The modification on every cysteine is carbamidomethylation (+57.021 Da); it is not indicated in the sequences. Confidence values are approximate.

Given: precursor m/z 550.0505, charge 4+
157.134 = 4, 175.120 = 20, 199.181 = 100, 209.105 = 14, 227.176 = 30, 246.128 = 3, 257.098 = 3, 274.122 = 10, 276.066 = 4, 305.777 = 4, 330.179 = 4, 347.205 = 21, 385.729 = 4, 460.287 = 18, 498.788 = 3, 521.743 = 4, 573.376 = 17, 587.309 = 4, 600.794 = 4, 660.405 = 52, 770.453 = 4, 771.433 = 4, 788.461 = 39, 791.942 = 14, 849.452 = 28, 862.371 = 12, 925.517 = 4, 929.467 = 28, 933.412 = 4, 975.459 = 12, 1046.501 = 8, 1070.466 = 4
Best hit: LLLCDTTLRDAHQSLLATR - 0.99
Mods: only the fixed ones; Chemical formula: C93H161N29O30S; Monoisotopic mass: 2196.1685 Da; From protein: pyruvate carboxylase (BN1205_032410, V4YQK1); Position in protein: 777-795; Residues whose order the peaks leave open: T6-D10, A17-T18
Assigned peaks: 175.12: y1; 199.18: a2; 209.11: int(AH); 227.18: b2; 246.13: int(LC-CO); 274.12: int(LC); 276.07: int(CD); 330.18: y3-NH3; 347.21: y3; 385.73: y7-H2O^2; 460.29: y4; 498.79: y9^2; 573.38: y5; 660.41: y6; 770.45: y7-H2O; 771.43: y7-NH3; 788.46: y7; 791.94: y14^2; 849.45: y15^2; 925.52: y8; 929.47: y16^2

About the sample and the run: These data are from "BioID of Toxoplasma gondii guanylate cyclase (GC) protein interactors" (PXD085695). Organism of origin: Toxoplasma gondii RH. Tachyzoites grown in HFF with 160 µM biotin for 18 h, lysed in RIPA; streptavidin magnetic bead capture, stringent washes, on-bead trypsin digestion; nanoLC-MS/MS on CSH C18 (2 h gradient), Q Exactive HF. Sample details: strain: RH; material: tachyzoites (purified from human foreskin fibroblasts); treatment: biotin 160 µM; time: 18 h; medium: D10 medium on human foreskin fibroblasts; extract: streptavidin pull-down of biotinylated proteins, on-bead trypsin digest. Enzymatic digestion was performed using trypsin.